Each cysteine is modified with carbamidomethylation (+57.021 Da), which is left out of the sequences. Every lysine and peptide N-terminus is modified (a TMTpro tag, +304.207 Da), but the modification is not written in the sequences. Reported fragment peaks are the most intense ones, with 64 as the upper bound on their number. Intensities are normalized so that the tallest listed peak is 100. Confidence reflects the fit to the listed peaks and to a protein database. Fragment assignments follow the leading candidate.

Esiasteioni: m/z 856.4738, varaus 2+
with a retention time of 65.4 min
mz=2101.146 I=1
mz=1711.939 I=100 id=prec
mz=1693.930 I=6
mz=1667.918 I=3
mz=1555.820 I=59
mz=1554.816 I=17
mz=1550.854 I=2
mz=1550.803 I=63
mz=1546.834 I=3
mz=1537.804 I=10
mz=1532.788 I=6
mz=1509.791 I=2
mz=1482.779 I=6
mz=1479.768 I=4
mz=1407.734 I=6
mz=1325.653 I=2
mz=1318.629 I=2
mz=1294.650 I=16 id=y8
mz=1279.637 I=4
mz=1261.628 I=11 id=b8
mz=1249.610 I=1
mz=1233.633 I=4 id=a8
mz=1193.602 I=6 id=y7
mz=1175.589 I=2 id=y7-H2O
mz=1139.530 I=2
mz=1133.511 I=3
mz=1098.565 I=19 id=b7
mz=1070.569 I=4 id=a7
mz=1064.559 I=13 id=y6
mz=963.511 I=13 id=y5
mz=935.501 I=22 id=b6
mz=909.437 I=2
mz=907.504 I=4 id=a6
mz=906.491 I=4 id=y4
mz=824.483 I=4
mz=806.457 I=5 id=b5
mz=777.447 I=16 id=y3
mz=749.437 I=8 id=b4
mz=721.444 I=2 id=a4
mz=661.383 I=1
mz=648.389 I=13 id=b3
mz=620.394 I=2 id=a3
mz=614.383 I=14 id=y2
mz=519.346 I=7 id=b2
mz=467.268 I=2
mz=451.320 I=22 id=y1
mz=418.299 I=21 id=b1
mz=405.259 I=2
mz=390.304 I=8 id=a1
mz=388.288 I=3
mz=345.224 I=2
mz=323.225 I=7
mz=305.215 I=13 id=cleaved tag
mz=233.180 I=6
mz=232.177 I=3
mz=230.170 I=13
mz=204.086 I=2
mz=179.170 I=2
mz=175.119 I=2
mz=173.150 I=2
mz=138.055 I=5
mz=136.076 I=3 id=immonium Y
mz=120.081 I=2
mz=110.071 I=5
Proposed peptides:
1) LTETGEYYK - 99%
Mods: only the fixed ones | Calculated monoisotopic mass: 1710.9325 Da | Neutral mass: 1710.933 Da

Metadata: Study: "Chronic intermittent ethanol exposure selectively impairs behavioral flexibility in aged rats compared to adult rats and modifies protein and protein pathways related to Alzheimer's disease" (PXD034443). Sample organism: Rattus norvegicus. Sample details: material: hippocampus; time: young adult (8 weeks old at start); tmt mix: ethanol gavage and water gavage rats; fraction: 1. The proteins had been digested by trypsin. Spectrometer: Q Exactive HF.